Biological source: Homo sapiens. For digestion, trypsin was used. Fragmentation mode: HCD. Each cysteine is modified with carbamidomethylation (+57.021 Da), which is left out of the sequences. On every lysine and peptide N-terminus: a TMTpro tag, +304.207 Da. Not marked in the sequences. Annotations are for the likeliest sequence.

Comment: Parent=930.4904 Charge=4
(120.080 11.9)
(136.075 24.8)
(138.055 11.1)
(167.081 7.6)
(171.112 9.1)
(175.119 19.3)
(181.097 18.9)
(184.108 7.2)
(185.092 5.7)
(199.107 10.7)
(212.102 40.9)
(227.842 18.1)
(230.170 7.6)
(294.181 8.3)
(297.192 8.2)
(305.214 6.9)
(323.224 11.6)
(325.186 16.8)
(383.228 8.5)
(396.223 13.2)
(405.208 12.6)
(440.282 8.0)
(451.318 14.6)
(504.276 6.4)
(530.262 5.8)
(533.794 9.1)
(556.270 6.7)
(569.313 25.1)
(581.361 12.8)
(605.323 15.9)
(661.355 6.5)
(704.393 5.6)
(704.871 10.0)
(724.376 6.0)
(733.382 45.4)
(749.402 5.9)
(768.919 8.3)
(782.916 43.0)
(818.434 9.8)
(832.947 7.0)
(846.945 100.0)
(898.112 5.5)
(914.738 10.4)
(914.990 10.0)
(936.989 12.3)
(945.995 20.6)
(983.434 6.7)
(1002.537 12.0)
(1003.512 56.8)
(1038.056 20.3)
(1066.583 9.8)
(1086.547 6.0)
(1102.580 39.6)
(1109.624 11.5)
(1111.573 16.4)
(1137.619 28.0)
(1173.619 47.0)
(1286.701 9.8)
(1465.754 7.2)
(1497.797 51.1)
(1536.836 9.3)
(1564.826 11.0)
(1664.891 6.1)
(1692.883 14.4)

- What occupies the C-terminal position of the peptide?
  Arginine [R].

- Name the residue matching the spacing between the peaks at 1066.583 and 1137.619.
  The spacing comes out at 71.036. That corresponds to alanine (A), residue mass 71.037.

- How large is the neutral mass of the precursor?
  M = (m/z − 1.00728) × 4 = 3717.932 Da.

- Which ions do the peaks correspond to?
  y1 = 175.119; y3 = 405.208; y4 = 504.276; y5 = 605.323; y6 = 704.393; y7 = 818.434; y9 = 1003.512; y10 = 1102.580; y11 = 1173.619; y12 = 1286.701; y14 = 1497.797; y14++ = 749.402; b6 = 1066.583; b6++ = 533.794; b7 = 1137.619; b7++ = 569.313; b9++ = 661.355; b10++ = 704.871; b11 = 1465.754; b11++ = 733.382; b12 = 1564.826; b12++ = 782.916; b13 = 1692.883; b13++ = 846.945; b15++ = 945.995; b16++ = 1002.537; b17++ = 1038.056; b18++ = 1111.573; b11-H2O++ = 724.376; b15-H2O++ = 936.989; a7 = 1109.624; a12 = 1536.836; a13 = 1664.891; internal PS-H2O = 167.081; internal AV = 171.112; internal PT-H2O = 181.097; internal PN-CO = 184.108; internal PS = 185.092; internal PT = 199.107; internal PN = 212.102; internal VQP = 325.186; internal PTLA = 383.228; internal PNIA = 396.223; internal PTLAM[+15.9949] = 530.262; internal PSSGVQ = 556.270; immonium F = 120.080; whole tag = 305.214

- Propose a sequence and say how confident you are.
  1. ERESFLAPSSGVQPTLAM[+15.9949]PNIAVGQNVTVTER | 99%

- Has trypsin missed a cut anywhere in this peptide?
  1: after R2.